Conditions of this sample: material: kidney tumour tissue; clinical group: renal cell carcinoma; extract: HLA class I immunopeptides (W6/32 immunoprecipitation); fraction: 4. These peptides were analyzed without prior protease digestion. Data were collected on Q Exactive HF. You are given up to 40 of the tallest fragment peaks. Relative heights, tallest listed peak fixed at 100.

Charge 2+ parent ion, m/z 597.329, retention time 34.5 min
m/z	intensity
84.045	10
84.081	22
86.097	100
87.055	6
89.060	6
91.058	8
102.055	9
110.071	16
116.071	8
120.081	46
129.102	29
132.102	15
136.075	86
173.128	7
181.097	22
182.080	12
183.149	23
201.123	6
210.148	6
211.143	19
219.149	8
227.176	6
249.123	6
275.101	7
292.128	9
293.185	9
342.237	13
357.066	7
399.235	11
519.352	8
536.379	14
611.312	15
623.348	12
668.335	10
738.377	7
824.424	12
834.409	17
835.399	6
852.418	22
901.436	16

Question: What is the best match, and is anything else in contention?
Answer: RELPDGPSPLL
Chance of being right: 99%

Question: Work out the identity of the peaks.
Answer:
- 86.097: Imm-L/I
- 852.418: b8
- 834.409: b8-18
- 132.102: y1
- 611.312: b5
- 342.237: y3
- 824.424: a8
- 399.235: b3
- 84.045: Imm-E-18
- 668.335: b6
- 102.055: Imm-E
- 835.399: b8-17
- 227.176: y2-18

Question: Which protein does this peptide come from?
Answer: Cdc42 effector protein 2 (CDC42EP2, O14613), residues 94 to 104.

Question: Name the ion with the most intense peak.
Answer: Ion Imm-L/I is the peak at m/z 86.097: the immonium ion of leucine or isoleucine.

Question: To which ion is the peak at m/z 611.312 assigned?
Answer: Identity of m/z 611.312: b5 - the first 5 residues (RELPD), charge 1+.